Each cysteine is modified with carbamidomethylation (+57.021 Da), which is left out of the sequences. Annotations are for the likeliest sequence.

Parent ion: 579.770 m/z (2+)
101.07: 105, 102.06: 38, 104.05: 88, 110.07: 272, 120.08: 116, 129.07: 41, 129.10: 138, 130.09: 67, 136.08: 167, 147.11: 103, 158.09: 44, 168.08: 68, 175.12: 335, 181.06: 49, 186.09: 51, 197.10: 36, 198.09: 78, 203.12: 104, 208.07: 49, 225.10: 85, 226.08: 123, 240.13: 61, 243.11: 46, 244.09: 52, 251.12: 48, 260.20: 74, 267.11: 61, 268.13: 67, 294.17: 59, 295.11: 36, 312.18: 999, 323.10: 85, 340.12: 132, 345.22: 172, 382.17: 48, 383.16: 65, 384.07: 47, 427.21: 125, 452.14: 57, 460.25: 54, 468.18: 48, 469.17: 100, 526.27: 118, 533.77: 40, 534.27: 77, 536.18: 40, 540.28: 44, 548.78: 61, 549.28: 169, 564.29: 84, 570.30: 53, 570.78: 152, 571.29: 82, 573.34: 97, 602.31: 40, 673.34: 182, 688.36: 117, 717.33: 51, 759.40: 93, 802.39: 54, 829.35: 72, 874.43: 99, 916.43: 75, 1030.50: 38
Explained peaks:
175.12 → y1
312.18 → y2
427.21 → y3
526.27 → y4
673.34 → y5
802.39 → y6
916.43 → y7
243.11 → b2
158.09 → y1-NH3
294.17 → y2-H2O
225.10 → b2-H2O
226.08 → b2-NH3
340.12 → b3-NH3
468.18 → b4-H2O
469.17 → b4-NH3
829.35 → b7-H2O
101.07 → a1
244.09 → internal NE
102.06 → E immonium
110.07 → H immonium
120.08 → F immonium
Top candidate: QNNEFVDHR
Confidence: near certain
Also possible: n/a
Mods: none | Theoretical neutral mass: 1157.5214 Da | Explained intensity: 49% | Bonds covered: 7 of 8 | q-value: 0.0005 | Precursor neutral mass: 1157.525 Da | Peptide ends: one end was not made by the enzyme | Order not shown by the fragments: Q1-N2

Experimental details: Digest: trypsin. Note that the data were acquired on Q Exactive HF with HCD fragmentation.